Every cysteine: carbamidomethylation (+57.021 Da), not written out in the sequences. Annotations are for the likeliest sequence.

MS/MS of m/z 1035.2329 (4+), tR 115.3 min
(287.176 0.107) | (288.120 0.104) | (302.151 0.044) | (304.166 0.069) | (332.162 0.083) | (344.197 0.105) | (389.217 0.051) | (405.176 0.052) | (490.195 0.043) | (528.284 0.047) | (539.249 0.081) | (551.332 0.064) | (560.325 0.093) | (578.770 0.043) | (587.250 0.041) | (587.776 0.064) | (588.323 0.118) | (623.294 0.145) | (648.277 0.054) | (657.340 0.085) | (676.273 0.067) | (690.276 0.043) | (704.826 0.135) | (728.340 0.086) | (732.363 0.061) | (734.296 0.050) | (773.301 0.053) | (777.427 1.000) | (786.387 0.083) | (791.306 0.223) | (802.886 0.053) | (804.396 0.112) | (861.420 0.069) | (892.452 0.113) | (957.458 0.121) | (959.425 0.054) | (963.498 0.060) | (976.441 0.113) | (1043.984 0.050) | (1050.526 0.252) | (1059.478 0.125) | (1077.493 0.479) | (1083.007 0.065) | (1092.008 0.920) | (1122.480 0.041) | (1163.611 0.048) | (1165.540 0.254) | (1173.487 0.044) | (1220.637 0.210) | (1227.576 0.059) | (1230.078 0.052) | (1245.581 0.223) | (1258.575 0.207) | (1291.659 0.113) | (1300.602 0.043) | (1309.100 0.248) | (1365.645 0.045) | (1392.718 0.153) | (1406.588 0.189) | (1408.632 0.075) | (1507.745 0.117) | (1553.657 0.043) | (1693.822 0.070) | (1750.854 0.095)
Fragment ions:
| m/z | ion |
|---|---|
| 551.332 | y_4 |
| 777.427 | y_6 |
| 389.217 | y_6²⁺ |
| 892.452 | y_7 |
| 963.498 | y_8 |
| 1050.526 | y_9 |
| 1163.611 | y_10 |
| 1220.637 | y_11 |
| 1291.659 | y_12 |
| 1392.718 | y_13 |
| 1507.745 | y_14 |
| 1693.822 | y_15 |
| 1750.854 | y_16 |
| 957.458 | y_17²⁺ |
| 1092.008 | y_20²⁺ |
| 728.340 | y_20³⁺ |
| 1165.540 | y_21²⁺ |
| 1230.078 | y_22²⁺ |
| 1258.575 | y_23²⁺ |
| 1309.100 | y_24²⁺ |
| 1365.645 | y_25²⁺ |
| 287.176 | b_2 |
| 344.197 | b_3 |
| 588.323 | b_5 |
| 804.396 | b_7 |
| 861.420 | b_8 |
| 976.441 | b_9 |
| 1077.493 | b_10 |
| 1245.581 | b_12 |
| 1408.632 | b_13 |
| 1083.007 | y_20-H2O²⁺ |
| 1300.602 | y_24-NH3²⁺ |
| 657.340 | b_6-H2O |
| 786.387 | b_7-H2O |
| 1059.478 | b_10-H2O |
| 1227.576 | b_12-H2O |
| 560.325 | a_5 |
| 288.120 | internal-TGE |
| 302.151 | internal-GPF |
| 332.162 | internal-PFS |
| 490.195 | internal-PGDYG |
| 676.273 | internal-PGDYGW |
Putative peptide: [Delta:H(2)C(2)]-FLGPFSEGDTPAYLTGEFPGDYGWDTAGLSADPETFKR [about even]

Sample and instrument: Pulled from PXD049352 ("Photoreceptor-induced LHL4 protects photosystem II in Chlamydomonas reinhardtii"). Organism(s): Chlamydomonas reinhardtii. Enzyme used for proteolysis: trypsin. Data were collected on Orbitrap Exploris 480.